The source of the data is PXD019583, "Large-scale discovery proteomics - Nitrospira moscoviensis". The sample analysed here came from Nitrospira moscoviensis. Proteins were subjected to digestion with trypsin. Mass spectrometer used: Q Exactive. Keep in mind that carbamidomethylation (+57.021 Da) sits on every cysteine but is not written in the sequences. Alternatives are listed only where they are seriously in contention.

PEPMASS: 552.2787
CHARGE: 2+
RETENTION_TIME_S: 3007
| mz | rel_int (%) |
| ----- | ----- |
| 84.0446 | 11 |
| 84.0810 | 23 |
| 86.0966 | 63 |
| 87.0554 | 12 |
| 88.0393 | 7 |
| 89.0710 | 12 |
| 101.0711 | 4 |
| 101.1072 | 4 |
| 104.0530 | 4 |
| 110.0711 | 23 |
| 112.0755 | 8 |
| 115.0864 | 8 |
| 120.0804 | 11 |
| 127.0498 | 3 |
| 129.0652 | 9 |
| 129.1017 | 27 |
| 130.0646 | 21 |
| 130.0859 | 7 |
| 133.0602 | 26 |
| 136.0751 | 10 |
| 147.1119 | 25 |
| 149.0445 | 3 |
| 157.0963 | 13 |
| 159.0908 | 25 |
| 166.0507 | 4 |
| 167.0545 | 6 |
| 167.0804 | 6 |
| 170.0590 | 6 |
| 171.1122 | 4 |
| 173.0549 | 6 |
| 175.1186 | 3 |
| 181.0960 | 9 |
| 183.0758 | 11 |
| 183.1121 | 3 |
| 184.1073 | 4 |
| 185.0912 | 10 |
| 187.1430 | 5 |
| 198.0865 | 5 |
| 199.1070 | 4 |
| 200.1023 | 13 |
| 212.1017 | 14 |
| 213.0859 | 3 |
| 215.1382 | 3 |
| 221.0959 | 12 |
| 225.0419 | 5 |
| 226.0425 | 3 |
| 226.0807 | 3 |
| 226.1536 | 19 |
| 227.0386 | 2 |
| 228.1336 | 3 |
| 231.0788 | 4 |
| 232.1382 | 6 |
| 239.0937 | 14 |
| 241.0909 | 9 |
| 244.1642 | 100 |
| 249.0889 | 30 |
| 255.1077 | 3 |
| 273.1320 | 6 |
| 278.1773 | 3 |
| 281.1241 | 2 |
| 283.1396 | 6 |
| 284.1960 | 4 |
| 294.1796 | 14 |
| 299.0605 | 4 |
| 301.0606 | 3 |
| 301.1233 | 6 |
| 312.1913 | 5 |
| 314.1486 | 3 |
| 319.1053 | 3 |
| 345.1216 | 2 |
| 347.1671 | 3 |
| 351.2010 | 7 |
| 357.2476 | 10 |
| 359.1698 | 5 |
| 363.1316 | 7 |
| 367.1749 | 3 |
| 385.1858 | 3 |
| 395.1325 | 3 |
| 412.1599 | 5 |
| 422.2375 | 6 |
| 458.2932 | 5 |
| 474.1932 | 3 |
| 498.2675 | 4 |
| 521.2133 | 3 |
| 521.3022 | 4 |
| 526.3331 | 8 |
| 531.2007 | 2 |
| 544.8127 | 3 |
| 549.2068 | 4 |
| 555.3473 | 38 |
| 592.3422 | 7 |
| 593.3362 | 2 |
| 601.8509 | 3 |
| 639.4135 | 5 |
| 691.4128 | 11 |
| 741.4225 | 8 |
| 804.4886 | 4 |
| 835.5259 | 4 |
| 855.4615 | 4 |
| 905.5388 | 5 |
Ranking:
1. M(ox)TNWPTLPK [99%]
Modifications: oxidation on M1
Calculated mass: 1102.5481 Da
Precursor error: -4.8 ppm
Share of listed intensity explained: 50%
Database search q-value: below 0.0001
Protein: Glutaredoxin (grxD, A0A0K2GHQ0)
Species: Nitrospira moscoviensis
Precursor neutral mass: 1102.543 Da
Peak labels:
immonium K-NH3	84.0810
immonium L/I	86.0966
immonium N	87.0554
immonium K	101.1072
immonium M	104.0530
y1-H2O	129.1017
y1-NH3	130.0859
y1	147.1119
immonium W	159.0908
b2-CH4SO	185.0912
a2	221.0959
y2-H2O	226.1536
b2-H2O	231.0788
y2	244.1642
b2	249.0889
y5++	278.1773
internal-PTL	312.1913
b3-H2O	345.1216
y3	357.2476
b3	363.1316
internal-WPT-H2O	367.1749
internal-WPT	385.1858
y4	458.2932
internal-WPTL	498.2675
a4	521.2133
b4-H2O	531.2007
b4	549.2068
y5	555.3473
y6	741.4225
y7	855.4615
Likely co-fragmented peptide: AQTIVAVAGFK (2+, m/z 552.82): b2 200.1023, y2 294.1796, y3 351.2010, y4 422.2375, y5 521.3022, y6 592.3422, y7 691.4128, y8 804.4886, y9 905.5388